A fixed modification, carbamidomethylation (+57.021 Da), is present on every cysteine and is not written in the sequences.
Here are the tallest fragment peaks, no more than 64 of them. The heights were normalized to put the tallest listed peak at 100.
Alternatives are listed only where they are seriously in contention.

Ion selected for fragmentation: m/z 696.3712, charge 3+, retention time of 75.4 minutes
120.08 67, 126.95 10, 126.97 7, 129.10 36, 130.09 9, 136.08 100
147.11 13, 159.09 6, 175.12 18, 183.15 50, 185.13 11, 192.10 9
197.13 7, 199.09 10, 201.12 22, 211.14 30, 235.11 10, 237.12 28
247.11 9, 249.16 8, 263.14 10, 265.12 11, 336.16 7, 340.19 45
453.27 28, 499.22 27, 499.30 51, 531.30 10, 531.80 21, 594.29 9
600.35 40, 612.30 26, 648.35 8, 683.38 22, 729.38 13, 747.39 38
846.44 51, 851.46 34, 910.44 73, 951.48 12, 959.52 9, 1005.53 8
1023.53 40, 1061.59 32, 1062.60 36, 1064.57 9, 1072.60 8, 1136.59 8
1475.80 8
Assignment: YTYAIPLEIIYM[Oxidation]TPLNR - 0.99
Calculated mass: 2086.0809 Da
Explained intensity: 67%
Bonds covered: 10 of 16
Neutral mass: 2086.092 Da
Order taken from the database: Y1-T2, Y3-A4, P6-E8, P14-N16
Assigned peaks: 136.08 Y immonium | 910.44 y7 | 499.30 y4 | 846.44 y7-CH4SO | 183.15 int IP-CO | 340.19 int PLE | 600.35 y5 | 1023.53 y8 | 747.39 y6 | 211.14 int IP | 453.27 int IPLE | 237.12 a2 | 499.22 b4 | 612.30 b5 | 683.38 y6-CH4SO | 175.12 y1 | 729.38 y6-H2O | 951.48 b8 | 185.13 int AI | 265.12 b2 | 235.11 int YA | 247.11 b2-H2O | 1064.57 b9 | 594.29 b5-H2O | 1005.53 y8-H2O | 1136.59 y9 | 1475.80 y12

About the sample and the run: The digesting enzyme was trypsin. Which fragmentation method? HCD.